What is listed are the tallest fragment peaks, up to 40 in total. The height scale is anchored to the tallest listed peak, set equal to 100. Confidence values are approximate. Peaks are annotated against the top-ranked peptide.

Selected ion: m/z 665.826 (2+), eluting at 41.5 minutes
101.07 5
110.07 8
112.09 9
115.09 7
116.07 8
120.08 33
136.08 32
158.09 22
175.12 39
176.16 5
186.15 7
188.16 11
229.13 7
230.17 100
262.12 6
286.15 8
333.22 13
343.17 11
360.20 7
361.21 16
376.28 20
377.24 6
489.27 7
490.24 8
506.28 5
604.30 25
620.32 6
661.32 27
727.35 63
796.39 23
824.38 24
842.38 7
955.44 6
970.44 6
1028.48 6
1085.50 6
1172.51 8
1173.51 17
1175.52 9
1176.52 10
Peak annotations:
175.12: y1 +R
360.20: y4 +GGA
727.35: y7 +GYF
842.38: y8 +D
970.44: y9 +Q
361.21: b1 +(tmt)-M
489.27: b2 +Q
604.30: b3 +D
661.32: b4 +G
824.38: b5 +Y
1028.48: b7 +FG
1085.50: b8 +G
158.09: y1-NH3
229.13: y2-NH3
286.15: y3-NH3
343.17: y4-NH3
490.24: y5-NH3
333.22: a1
796.39: a5
262.12: int(FGG)
101.07: immonium Q
112.09: immonium R-NH3
120.08: immonium F
136.08: immonium Y
230.17: tag ion
Call: (tmt)-MQDGYFGGAR, 99%
Modified residues: a TMT 6/10/11-plex tag on the N-terminus | Elemental formula: C55[13C]4H88N15[15N]O17S | Bond coverage: 9 of 9 | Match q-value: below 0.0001 | Protein: Phosphorylase b kinase regulatory subunit alpha, skeletal muscle isoform (Phka1, P18826) | Position in protein: 589-598 | Species: Mus musculus | Observed mass: 1329.637 Da | Order taken from the database: none

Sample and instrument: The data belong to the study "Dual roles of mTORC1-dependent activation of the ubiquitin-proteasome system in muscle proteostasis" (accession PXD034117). organism=Mus musculus. Conditions of this sample: material: skeletal muscle. Digestion: trypsin. The instrument was Q Exactive HF.